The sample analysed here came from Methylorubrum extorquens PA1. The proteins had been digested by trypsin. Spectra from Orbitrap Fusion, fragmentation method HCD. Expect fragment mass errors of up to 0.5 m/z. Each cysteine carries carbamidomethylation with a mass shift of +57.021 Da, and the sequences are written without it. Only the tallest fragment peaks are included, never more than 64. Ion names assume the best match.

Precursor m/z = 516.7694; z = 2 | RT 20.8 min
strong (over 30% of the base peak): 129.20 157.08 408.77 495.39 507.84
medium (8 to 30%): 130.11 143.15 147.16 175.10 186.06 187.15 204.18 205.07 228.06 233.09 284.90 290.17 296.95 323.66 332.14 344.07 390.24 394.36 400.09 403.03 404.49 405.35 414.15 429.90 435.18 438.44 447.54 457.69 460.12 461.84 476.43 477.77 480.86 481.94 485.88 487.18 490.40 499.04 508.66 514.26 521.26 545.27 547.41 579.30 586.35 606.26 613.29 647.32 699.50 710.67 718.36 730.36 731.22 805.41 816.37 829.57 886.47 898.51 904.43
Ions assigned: 408.77 = y7++, 129.20 = y1-H2O, 507.84 = precursor-H2O++, 204.18 = y2, 829.57 = b7, 186.06 = y2-H2O, 147.16 = y1, 730.36 = b6, 886.47 = b8, 547.41 = y5, 816.37 = y7
Ranked matches: {"TDLRDEVGK": "99%"}
Mods: none
Molecular formula: C42H73N13O17
Calculated monoisotopic mass: 1031.5247 Da
Error: -0.5 ppm
Intensity explained: 31%
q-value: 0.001
Taxon: Methylorubrum extorquens
Observed mass: 1031.524 Da
Residues the ladder does not order: T1-D2, L3-R4, D5-E6